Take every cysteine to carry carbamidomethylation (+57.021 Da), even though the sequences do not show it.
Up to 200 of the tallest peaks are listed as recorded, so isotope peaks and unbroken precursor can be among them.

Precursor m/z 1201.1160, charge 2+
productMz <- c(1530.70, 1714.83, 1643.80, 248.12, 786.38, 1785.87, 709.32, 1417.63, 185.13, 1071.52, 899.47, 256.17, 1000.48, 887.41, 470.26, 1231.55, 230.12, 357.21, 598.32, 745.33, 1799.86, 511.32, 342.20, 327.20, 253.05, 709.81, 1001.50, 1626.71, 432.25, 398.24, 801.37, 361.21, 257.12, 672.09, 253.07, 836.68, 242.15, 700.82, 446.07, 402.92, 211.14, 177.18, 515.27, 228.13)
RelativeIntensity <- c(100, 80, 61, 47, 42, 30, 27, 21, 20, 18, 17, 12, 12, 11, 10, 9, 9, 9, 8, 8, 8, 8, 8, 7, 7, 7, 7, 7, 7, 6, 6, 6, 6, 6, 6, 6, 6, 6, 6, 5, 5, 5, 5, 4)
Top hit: LDIQQGMLGDCWLLAAIAALTQ - very strong, 99%
Molecular formula: C106H173N27O32S2
Theoretical neutral mass: 2400.2181 Da
Explained intensity: 76%
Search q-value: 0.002
Protein: Uncharacterized protein (NEMVEDRAFT_v1g243450, A7S7W7)
Protein's organism: Nematostella vectensis
Peptide ends: one end was not made by the enzyme
Assigned peaks: 185.13 LA internal | 230.12 y2-18 | 242.15 IQ internal | 248.12 y2 | 256.17 LAA internal | 257.12 QQ internal | 327.20 AAIA internal | 342.20 b3 | 357.21 AALT internal | 361.21 y3 | 432.25 y4 | 470.26 b4 | 598.32 b5 | 786.38 b7 | 899.47 b8 | 1071.52 b10 | 1231.55 b11 | 1417.63 b12 | 1530.70 b13 | 1643.80 b14 | 1714.83 b15 | 1785.87 b16

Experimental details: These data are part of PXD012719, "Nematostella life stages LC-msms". In terms of species, the sample is from Nematostella vectensis. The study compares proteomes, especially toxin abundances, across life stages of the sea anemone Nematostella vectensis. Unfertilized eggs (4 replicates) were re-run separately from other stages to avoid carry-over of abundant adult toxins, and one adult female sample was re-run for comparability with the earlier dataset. The proteins underwent trypsin digestion. The experiment used Q Exactive as its mass spectrometer. Peaks come from MaxQuant's processed lists, in which most multiply charged fragments are given as 1+.